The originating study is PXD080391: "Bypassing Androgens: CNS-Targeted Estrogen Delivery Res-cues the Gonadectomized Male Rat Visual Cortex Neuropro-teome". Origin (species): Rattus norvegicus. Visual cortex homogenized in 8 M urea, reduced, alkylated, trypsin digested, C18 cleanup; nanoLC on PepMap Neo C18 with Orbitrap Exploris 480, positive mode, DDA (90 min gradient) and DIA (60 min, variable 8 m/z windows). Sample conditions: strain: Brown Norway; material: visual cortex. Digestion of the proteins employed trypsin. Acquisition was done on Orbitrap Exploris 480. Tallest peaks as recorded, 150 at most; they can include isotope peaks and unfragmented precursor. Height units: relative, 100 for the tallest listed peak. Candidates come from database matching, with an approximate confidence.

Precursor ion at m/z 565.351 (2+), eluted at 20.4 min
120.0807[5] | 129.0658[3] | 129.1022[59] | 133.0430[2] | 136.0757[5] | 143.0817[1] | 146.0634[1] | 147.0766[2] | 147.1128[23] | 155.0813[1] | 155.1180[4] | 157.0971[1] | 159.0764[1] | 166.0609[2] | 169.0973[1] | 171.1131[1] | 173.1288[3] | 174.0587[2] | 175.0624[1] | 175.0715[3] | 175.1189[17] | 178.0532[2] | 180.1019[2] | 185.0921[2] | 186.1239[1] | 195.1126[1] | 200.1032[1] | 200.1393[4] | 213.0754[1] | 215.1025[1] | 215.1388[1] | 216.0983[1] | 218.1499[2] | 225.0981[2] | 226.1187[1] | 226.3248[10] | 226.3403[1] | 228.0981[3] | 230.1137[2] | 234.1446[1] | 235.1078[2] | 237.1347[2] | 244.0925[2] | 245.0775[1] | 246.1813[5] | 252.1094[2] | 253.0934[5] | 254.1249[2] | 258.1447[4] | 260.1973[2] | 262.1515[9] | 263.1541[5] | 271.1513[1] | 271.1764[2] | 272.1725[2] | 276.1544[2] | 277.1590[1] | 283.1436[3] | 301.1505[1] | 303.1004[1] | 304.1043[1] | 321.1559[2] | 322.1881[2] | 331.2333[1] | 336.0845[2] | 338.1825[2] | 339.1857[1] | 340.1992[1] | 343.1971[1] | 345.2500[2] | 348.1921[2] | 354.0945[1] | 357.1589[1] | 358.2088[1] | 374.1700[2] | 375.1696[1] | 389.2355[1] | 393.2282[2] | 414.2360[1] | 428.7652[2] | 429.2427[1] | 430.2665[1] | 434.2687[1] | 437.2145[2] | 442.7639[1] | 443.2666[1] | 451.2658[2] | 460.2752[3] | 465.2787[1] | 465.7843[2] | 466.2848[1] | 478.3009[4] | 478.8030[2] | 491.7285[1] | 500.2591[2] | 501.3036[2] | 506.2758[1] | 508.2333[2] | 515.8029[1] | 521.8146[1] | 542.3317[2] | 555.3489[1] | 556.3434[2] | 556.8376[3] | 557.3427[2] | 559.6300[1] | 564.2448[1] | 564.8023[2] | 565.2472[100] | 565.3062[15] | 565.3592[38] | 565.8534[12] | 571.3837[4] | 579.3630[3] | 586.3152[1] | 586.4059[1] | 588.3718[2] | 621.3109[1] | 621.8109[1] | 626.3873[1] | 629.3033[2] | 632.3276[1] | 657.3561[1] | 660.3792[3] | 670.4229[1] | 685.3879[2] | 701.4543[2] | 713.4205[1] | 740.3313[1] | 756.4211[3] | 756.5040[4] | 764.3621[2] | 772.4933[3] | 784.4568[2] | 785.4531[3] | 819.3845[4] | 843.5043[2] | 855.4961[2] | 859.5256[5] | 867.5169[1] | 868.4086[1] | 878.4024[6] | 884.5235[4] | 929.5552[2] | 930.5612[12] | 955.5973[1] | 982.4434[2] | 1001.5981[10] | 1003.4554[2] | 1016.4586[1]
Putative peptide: KAASALKDVVK
ID confidence: 99%
Share of listed intensity explained: 29%
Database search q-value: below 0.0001
Source protein: Protein disulfide-isomerase A6 (Pdia6, Q63081)
Position in protein: 67-77
Organism: Rattus norvegicus
Identified fragments: 129.1022 = y1-H2O, 147.1128 = y1, 200.1393 = b2, 230.1137 = internal AAS, 246.1813 = y2, 271.1764 = b3, 301.1505 = internal AASA, 340.1992 = b4-H2O, 343.1971 = internal KDV, 345.2500 = y3, 358.2088 = b4, 393.2282 = b8^2, 429.2427 = b5, 430.2665 = y8^2, 442.7639 = b9^2, 443.2666 = b9^2 iso1, 460.2752 = y4, 465.7843 = y9^2, 466.2848 = y9^2 iso1, 501.3036 = y10^2, 542.3317 = b6, 556.3434 = precursor-H2O^2, 556.8376 = precursor-NH3^2, 557.3427 = precursor-NH3^2 iso1, 588.3718 = y5, 670.4229 = b7, 701.4543 = y6, 772.4933 = y7, 785.4531 = b8, 859.5256 = y8, 884.5235 = b9, 930.5612 = y9, 1001.5981 = y10